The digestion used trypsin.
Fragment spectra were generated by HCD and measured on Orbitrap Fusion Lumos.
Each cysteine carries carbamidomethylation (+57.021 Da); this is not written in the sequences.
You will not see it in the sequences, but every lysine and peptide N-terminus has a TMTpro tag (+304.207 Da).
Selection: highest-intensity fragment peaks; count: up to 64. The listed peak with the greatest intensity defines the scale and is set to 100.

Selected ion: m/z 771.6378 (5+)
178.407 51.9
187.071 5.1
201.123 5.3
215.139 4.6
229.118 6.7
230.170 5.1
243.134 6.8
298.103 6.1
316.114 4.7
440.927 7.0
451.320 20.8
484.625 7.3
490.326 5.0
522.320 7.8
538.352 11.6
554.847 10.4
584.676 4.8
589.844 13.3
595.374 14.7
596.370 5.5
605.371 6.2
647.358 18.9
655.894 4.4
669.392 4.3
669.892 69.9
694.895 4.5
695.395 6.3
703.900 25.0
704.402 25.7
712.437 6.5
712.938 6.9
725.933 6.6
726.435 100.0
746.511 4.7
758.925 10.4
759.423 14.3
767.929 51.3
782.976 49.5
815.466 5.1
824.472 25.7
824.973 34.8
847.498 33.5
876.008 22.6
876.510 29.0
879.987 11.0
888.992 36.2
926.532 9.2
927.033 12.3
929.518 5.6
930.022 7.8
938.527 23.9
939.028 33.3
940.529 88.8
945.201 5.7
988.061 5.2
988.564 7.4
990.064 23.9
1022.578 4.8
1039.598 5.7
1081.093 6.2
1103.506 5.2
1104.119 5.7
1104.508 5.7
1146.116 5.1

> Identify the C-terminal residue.
It is lysine (K).

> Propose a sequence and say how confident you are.
IKEETEIIEGEVVEIQIDRPATGTGSK (0.99)

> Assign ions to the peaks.
187.07 -> int(EG) | 201.12 -> int(EV-CO) | 215.14 -> int(EI-CO) | 229.12 -> int(EV) | 243.13 -> int(EI) | 298.10 -> int(EGE-H2O) | 316.11 -> int(EGE) | 451.32 -> y(1)+ | 490.33 -> b(3)++ | 538.35 -> y(2)+ | 554.85 -> b(4)++ | 589.84 -> y(9)++ | 595.37 -> y(3)+ | 596.37 -> b(5)-H2O++ | 605.37 -> b(5)++ | 647.36 -> y(10)++ | 669.89 -> b(6)++ | 694.90 -> y(11)-H2O++ | 695.40 -> y(11)-H2O++ 13C | 703.90 -> y(11)++ | 704.40 -> y(11)++ 13C | 726.44 -> b(7)++ | 758.93 -> y(12)-H2O++ | 759.42 -> y(12)-NH3++ | 767.93 -> y(12)++ | 782.98 -> b(8)++ | 815.47 -> y(13)-H2O++ | 824.47 -> y(13)++ | 824.97 -> y(13)++ 13C | 847.50 -> b(9)++ | 876.01 -> b(10)++ | 876.51 -> b(10)++ 13C | 879.99 -> y(14)-H2O++ | 888.99 -> y(14)++ | 929.52 -> y(15)-H2O++ | 930.02 -> y(15)-NH3++ | 938.53 -> y(15)++ | 939.03 -> y(15)++ 13C | 940.53 -> b(11)++ | 988.06 -> y(16)++ | 988.56 -> y(16)++ 13C | 990.06 -> b(12)++ | 1022.58 -> y(8)+ | 1039.60 -> b(13)++ | 1081.09 -> y(18)++ | 1104.12 -> b(14)++

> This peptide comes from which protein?
RuvB-like 2 (RUVBL2, Q9Y230), residues 131 to 157.

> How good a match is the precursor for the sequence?
Referenced to the computed m/z of 771.6374, the error is +0.5 ppm.

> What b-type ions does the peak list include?
b3, b4, b5, b6, b7, b8, b9, b10, b11, b12, b13 and b14.